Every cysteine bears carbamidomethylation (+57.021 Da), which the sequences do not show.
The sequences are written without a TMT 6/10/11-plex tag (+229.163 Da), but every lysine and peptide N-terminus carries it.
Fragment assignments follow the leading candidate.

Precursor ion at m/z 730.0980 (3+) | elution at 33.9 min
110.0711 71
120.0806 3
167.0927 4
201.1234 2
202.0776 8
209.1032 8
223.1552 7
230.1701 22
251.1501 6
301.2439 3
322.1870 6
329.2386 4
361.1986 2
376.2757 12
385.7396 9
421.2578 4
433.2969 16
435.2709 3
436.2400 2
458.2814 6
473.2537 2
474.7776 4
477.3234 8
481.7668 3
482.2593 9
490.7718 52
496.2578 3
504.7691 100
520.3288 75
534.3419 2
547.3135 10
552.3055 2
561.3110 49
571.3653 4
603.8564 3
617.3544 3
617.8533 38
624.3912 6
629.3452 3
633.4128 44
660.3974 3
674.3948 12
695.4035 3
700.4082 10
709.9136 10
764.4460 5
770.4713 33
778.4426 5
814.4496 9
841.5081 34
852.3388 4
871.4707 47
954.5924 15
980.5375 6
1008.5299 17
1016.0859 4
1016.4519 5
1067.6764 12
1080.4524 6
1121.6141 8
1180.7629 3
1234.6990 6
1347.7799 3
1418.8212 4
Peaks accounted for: y1 = 376.28, y2 = 433.30, y3 = 520.33, y4 = 633.41, y5 = 770.47, y5^2+ = 385.74, y6 = 841.51, y6^2+ = 421.26, y7 = 954.59, y8 = 1067.68, y8^2+ = 534.34, y9 = 1180.76, b1 = 329.24, b2 = 458.28, b3 = 571.37, b4 = 700.41, b5 = 814.45, b6 = 871.47, b7 = 1008.53, b7^2+ = 504.77, b8 = 1121.61, b8^2+ = 561.31, b9 = 1234.70, b9^2+ = 617.85, b10 = 1347.78, b10^2+ = 674.39, b11 = 1418.82, b11^2+ = 709.91, b12^2+ = 778.44, b7-NH3^2+ = 496.26, b8-H2O^2+ = 552.31, a1 = 301.24, a7 = 980.54, internal-IS = 201.12, internal-AH = 209.10, internal-HI-CO = 223.16, internal-HI = 251.15, internal-IAH = 322.19, internal-LIAH = 435.27, immonium H = 110.07, whole tag = 230.17
Putative peptide: VELENGHILIAHISGK
Reliability: 99%
Next best: none close
Calculated mass: 2187.2781 Da | Share of listed intensity explained: 83% | Source protein: Translation initiation factor IF-1 (infA, A0A1Z3W7F6) | Residues: 24-39 | Measured neutral mass: 2187.272 Da | Order not shown by the fragments: none

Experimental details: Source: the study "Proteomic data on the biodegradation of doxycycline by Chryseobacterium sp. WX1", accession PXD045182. This one is from Chryseobacterium sp. P567. Digestion protease: trypsin. Tandem mass spectra were obtained on Orbitrap Exploris 480 by means of HCD fragmentation.